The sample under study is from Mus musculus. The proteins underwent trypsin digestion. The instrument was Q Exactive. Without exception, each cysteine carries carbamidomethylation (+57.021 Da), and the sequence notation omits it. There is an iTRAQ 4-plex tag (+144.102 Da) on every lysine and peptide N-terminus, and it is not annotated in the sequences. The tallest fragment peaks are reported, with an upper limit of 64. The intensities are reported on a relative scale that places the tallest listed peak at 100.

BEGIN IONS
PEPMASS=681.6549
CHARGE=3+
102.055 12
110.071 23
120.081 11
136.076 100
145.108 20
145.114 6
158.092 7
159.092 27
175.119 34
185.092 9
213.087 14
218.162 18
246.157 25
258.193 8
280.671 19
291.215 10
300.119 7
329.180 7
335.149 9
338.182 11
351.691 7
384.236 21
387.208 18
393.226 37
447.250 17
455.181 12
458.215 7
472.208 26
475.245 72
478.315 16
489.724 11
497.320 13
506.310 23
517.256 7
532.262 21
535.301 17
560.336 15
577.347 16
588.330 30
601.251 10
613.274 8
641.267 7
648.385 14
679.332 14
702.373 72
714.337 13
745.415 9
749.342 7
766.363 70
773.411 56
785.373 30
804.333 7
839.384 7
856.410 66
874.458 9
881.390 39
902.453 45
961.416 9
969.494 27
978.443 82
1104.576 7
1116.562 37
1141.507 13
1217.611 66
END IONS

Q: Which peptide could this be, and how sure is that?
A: LGCINAEYPDSFGHYR [very high]

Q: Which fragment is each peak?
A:
mz,ion
175.119,y1
338.182,y2
532.262,y4
679.332,y5
766.363,y6
881.390,y7
978.443,y8
489.724,y8^2+
1141.507,y9
258.193,b1
475.245,b3
588.330,b4
702.373,b5
773.411,b6
902.453,b7
158.092,y1-NH3
458.215,y3-NH3
749.342,y6-NH3
961.416,y8-NH3
447.250,a3
560.336,a4
745.415,a6
874.458,a7
185.092,int. PD-CO
213.087,int. PD
300.119,int. PDS
641.267,int. PDSFGH
102.055,imm E
110.071,imm H
120.081,imm F
136.076,imm Y
145.108,cleaved tag